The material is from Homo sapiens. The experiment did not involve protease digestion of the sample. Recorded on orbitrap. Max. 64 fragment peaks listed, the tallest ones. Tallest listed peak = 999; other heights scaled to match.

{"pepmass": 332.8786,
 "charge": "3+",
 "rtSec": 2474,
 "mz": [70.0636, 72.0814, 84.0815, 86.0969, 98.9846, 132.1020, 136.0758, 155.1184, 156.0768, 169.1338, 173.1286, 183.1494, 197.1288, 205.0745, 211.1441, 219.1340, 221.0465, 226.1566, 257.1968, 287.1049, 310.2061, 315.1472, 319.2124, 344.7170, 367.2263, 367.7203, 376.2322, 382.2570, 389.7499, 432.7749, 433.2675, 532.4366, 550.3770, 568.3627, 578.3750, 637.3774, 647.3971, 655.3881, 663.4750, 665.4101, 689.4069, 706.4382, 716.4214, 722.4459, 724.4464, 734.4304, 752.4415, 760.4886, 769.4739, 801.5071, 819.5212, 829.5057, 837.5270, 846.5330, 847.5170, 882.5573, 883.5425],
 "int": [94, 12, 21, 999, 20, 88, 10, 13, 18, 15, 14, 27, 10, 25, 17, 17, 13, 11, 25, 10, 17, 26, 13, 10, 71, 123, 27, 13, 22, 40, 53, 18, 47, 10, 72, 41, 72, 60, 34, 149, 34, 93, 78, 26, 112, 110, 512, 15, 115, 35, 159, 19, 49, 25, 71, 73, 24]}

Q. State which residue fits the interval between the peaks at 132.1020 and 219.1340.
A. Measured gap 87.0320 versus residue mass 87.0320: a match to serine (S).

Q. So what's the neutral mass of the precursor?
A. Evaluating 3 × (m/z − 1.00728) gives 995.614 Da.

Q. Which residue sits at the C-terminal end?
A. L/I = leucine or isoleucine.

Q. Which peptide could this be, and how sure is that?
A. IPKRPVSSI
ID confidence: 0.95

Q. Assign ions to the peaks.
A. {"Imm-P": 70.0636, "Imm-V": 72.0814, "Imm-K-NH3": 84.0815, "Imm-L/I": 86.0969, "y1": 132.1020, "a2": 183.1494, "b2": 211.1441, "y2": 219.1340, "internal-PKR": 382.2570, "b7 2+": 389.7499, "b8 2+": 433.2675, "internal-PKRPV": 578.3750, "internal-PKRPVS": 665.4101, "b7-H2O": 760.4886, "b8-H2O": 847.5170, "y8": 883.5425}

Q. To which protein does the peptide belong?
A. Kinesin-like protein KIF6 (KIF6, Q6ZMV9), residues 775 to 783.

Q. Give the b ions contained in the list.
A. b2, b7 and b8.

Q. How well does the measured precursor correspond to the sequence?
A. m/z (calc) = 332.8782; error = +1.2 ppm.